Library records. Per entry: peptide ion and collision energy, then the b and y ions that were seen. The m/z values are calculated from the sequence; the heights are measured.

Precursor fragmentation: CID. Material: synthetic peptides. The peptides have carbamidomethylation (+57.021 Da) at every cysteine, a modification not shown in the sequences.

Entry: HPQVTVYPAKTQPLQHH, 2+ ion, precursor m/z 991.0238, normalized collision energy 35
462.2459 2 b(4)
494.7698 2 y(8)++
534.2783 1 y(4)
631.3311 16 y(5)
662.3621 4 b(6)
724.3882 3 b(13)++
759.3896 1 y(6)
809.9387 10 y(14)++
825.4254 12 b(7)
844.9596 1 b(15)++
860.4373 4 y(7)
873.9680 35 y(15)++
913.4890 66 b(16)++
922.4781 100 b(8)
1059.5695 2 y(9)
1121.6102 2 b(10)
1156.6222 25 y(10)
1319.6855 17 y(11)
1350.7164 11 b(12)
1418.7539 3 y(12)
1519.8016 2 y(13)
1618.8700 11 y(14)
1688.9119 3 b(15)
1746.9286 7 y(15)

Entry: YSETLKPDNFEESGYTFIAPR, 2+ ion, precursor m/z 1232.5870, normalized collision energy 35
481.1929 2 b(4)
594.2770 4 b(5)
603.3613 3 y(5)
704.4090 4 y(6)
722.3719 1 b(6)
867.4723 2 y(7)
871.9047 2 y(15)++
924.4938 5 y(8)
934.4517 8 b(8)
935.9521 11 y(16)++
992.4942 3 y(17)++
1011.5258 11 y(9)
1043.0181 6 y(18)++
1048.4945 1 b(9)
1107.5393 3 y(19)++
1140.5684 8 y(10)
1195.5630 1 b(10)
1269.6110 7 y(11)
1324.6056 2 b(11)
1416.6794 5 y(12)
1453.6482 3 b(12)
1530.7223 20 y(13)
1645.7493 3 y(14)
1742.8020 100 y(15)
1870.8970 7 y(16)

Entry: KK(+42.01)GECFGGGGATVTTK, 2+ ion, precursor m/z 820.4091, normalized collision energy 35
248.1605 4 y(2)
299.2078 7 b(2)
349.2082 21 y(3)
356.2292 1 b(3)
396.2165 2 y(9)++
424.7273 3 y(10)++
448.2766 8 y(4)
482.2213 2 b(9)++
485.2718 10 b(4)
498.2614 1 y(11)++
510.7320 2 b(10)++
546.2505 2 b(11)++
549.3243 9 y(5)
578.2768 2 y(12)++
596.7744 7 b(12)++
620.3614 4 y(6)
645.3025 6 b(5)
646.3086 5 b(13)++
671.3088 14 y(14)++
677.3828 5 y(7)
696.8325 11 b(14)++
734.4043 9 y(8)
747.3563 14 b(15)++
756.3616 100 y(15)++
791.4258 14 y(9)
792.3709 13 b(6)
848.4472 34 y(10)
849.3923 10 b(7)
906.4138 5 b(8)
963.4353 5 b(9)
995.5156 19 y(11)
1020.4567 3 b(10)
1091.4939 12 b(11)
1155.5463 30 y(12)
1192.5415 13 b(12)
1284.5889 6 y(13)
1291.6100 35 b(13)
1341.6104 46 y(14)
1392.6576 11 b(14)
1493.7053 16 b(15)
1511.7158 13 y(15)

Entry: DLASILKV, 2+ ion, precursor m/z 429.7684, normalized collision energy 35
229.1183 30 b(2)
246.1812 14 y(2)
300.1554 15 b(3)
315.7129 3 y(6)++
359.2653 12 y(3)
371.2289 100 b(7)++
387.1874 8 b(4)
472.3493 7 y(4)
500.2715 6 b(5)
559.3813 24 y(5)
613.3555 28 b(6)
630.4185 56 y(6)
741.4505 53 b(7)
743.5026 1 y(7)

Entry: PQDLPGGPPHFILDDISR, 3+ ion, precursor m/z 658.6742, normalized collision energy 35
226.1186 8 b(2)
341.1456 22 b(3)
375.2350 11 y(3)
454.2296 20 b(4)
489.7664 2 y(8)++
490.2620 13 y(4)
498.7485 14 b(10)++
551.2824 3 b(5)
558.2958 13 y(9)++
572.2827 15 b(11)++
605.2889 7 y(5)
606.8222 4 y(10)++
608.3038 2 b(6)
628.8248 6 b(12)++
665.3253 2 b(7)
683.8593 7 y(12)++
685.3668 3 b(13)++
712.3701 9 y(13)++
718.3730 13 y(6)
742.8802 6 b(14)++
760.8964 100 y(14)++
800.3937 12 b(15)++
817.4385 25 y(15)++
831.4570 16 y(7)
856.9358 2 b(16)++
859.4308 1 b(9)
874.9520 80 y(16)++
938.9813 4 y(17)++
978.5255 13 y(8)
996.4897 1 b(10)
1115.5844 3 y(9)
1212.6372 2 y(10)

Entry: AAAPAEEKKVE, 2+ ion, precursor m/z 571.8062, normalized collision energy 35
214.1186 3 b(3)
247.1288 3 y(2)
375.2238 3 y(3)
382.2085 2 b(5)
465.2505 100 y(8)++
498.2797 16 b(10)++
500.7691 39 y(9)++
503.3188 5 y(4)
511.2511 2 b(6)
536.2877 4 y(10)++
632.3614 4 y(5)
640.2937 2 b(7)
761.4039 4 y(6)
768.3887 1 b(8)
832.4411 3 y(7)
896.4836 6 b(9)
929.4938 15 y(8)
1000.5309 1 y(9)

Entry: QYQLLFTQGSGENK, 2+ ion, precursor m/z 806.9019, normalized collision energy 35
261.1557 4 y(2)
292.1292 4 b(2)
390.1983 2 y(3)
420.1878 8 b(3)
447.2198 11 y(4)
533.2719 8 b(4)
534.2518 11 y(5)
591.2733 35 y(6)
646.3559 17 b(5)
661.3409 2 y(12)++
719.3318 17 y(7)
742.8726 3 y(13)++
793.4243 17 b(6)
820.3795 59 y(8)
894.4720 6 b(7)
967.4479 100 y(9)
1022.5306 9 b(8)
1079.5520 3 b(9)
1080.5320 36 y(10)
1166.5841 5 b(10)
1193.6161 18 y(11)
1223.6055 2 b(11)
1321.6747 12 y(12)
1352.6481 6 b(12)
1466.6910 2 b(13)

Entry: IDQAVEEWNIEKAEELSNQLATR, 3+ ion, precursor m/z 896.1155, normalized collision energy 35
276.1666 7 y(2)
347.2037 20 y(3)
357.1768 4 b(3)
395.2143 1 y(7)++
428.2140 3 b(4)
460.2878 18 y(4)
516.2776 3 y(9)++
527.2824 11 b(5)
580.7990 3 y(10)++
588.3464 15 y(5)
616.3175 2 y(11)++
656.3250 6 b(6)
680.3650 9 y(12)++
702.3893 45 y(6)
728.3594 3 b(12)++
744.8863 8 y(13)++
763.8779 16 b(13)++
785.3676 7 b(7)
789.4213 66 y(7)
801.4283 7 y(14)++
828.3992 31 b(14)++
858.4498 15 y(15)++
902.5054 18 y(8)
949.4625 41 b(16)++
951.4894 10 y(16)++
971.4469 10 b(8)
992.9786 26 b(17)++
1016.0107 15 y(17)++
1031.5480 20 y(9)
1050.0000 14 b(18)++
1080.5320 43 y(18)++
1085.4899 9 b(9)
1114.0293 58 b(19)++
1130.0662 21 y(19)++
1160.5906 12 y(10)
1165.5848 18 y(20)++
1170.5713 100 b(20)++
1198.5739 12 b(10)
1206.0898 67 b(21)++
1229.6140 7 y(21)++
1231.6277 5 y(11)
1256.6138 29 b(22)++
1327.6165 9 b(11)
1455.7114 2 b(12)
1526.7485 3 b(13)
1655.7911 2 b(14)
1784.8337 2 b(15)